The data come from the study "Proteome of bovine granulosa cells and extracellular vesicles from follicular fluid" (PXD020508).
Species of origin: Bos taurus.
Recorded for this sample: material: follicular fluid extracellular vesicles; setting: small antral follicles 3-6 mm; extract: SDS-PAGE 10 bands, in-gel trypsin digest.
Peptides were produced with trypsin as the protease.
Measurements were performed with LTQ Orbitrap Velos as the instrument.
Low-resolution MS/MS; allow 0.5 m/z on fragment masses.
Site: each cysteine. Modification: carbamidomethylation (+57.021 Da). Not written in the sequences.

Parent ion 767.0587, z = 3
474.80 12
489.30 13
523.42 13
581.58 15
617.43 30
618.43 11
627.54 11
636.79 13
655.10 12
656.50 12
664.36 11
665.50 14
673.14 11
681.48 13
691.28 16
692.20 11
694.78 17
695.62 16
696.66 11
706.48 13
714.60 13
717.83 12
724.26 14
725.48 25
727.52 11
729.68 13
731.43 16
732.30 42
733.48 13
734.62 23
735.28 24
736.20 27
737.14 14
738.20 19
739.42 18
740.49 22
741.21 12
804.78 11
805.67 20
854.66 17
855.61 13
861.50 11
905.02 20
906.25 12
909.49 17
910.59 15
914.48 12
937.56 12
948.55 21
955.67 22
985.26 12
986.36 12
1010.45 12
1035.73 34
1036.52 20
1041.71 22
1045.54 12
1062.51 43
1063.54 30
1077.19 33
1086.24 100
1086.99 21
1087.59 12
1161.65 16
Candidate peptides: {"KTCTTVAFTQVNSEDKSALAK": "99%"}
Formula: C97H163N27O35S
Explained intensity: 47%
Cleavages seen: 18 of 20
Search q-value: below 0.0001
Explained peaks:
489.30 y5
581.58 y11++
617.43 y6
618.43 y6 isotope
691.28 b6
732.30 y7
733.48 y7 isotope
854.66 y16++
861.50 y8
905.02 y17++
909.49 b8
948.55 y9
955.67 y18++
985.26 b18++
1010.45 b9
1035.73 y19++
1041.71 b19++
1062.51 y10
1063.54 y10 isotope
1077.19 b20++
1086.24 y20++
1161.65 y11